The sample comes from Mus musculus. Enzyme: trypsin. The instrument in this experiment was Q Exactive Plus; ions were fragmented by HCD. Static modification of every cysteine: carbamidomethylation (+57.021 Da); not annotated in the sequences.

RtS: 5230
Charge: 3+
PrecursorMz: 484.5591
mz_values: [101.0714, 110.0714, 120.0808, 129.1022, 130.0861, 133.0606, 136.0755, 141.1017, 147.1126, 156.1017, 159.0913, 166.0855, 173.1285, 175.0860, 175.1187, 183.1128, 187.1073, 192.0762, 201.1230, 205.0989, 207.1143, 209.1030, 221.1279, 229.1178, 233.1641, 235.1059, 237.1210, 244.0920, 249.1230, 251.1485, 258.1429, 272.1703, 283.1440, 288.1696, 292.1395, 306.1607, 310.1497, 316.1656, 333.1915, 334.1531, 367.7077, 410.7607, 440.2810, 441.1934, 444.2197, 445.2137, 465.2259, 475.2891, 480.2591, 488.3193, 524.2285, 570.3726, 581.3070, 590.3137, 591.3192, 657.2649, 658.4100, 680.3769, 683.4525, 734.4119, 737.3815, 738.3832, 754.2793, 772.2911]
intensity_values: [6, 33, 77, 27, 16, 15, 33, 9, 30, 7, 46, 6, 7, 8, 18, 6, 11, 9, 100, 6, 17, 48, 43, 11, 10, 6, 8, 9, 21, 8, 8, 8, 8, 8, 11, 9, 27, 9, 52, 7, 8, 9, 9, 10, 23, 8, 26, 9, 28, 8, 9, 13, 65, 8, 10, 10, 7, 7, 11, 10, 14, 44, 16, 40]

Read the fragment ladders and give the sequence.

A precursor at m/z 484.5591 with charge 3+ means a neutral mass of 1450.655 Da.

For the y series, read from the C-terminus and start from water plus a proton (19.018):
y1 147.1126: +128.0948 = K
y2 333.1915: +186.0789 = W
y3 480.2591: +147.0676 = F
y4 581.3070: +101.0479 = T
y5 680.3769: +99.0699 = V
What is left from the last y ion to MH+: 771.29 = an open gap

b-ion ladder, read starting at the N-terminus, from a single proton (1.007):
b2 209.1030: +208.0957 = perhaps A + H (order unknown)
b3 310.1497: +101.0467 = T
b4 441.1934: +131.0437 = M
b6 657.2649: +216.0715 = perhaps D + T, or E + S (order unknown)
b7 772.2911: +115.0262 = D

Sequence with mass gaps: [208.0957]TM[216.0715]DVTFWK.

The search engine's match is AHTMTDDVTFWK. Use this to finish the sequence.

Gap 208.0957 -> AH (208.096)
Gap 216.0715 -> TD (216.075)
Peptide mass: 1450.655 Da (calculated).

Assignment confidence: 99%
Assigned peaks: 110.0714 is imm(H); 120.0808 is imm(F); 129.1022 is y1-H2O; 130.0861 is y1-NH3; 147.1126 is y1; 159.0913 is imm(W); 173.1285 is int. VT-CO; 183.1128 is int. VT-H2O; 201.1230 is int. VT; 209.1030 is b2; 221.1279 is int. TF-CO; 249.1230 is int. TF; 292.1395 is b3-H2O; 306.1607 is int. FW-CO; 310.1497 is b3; 316.1656 is y2-NH3; 333.1915 is y2; 334.1531 is int. FW; 441.1934 is b4; 480.2591 is y3; 524.2285 is b5-H2O; 581.3070 is y4; 657.2649 is b6; 680.3769 is y5; 754.2793 is b7-H2O; 772.2911 is b7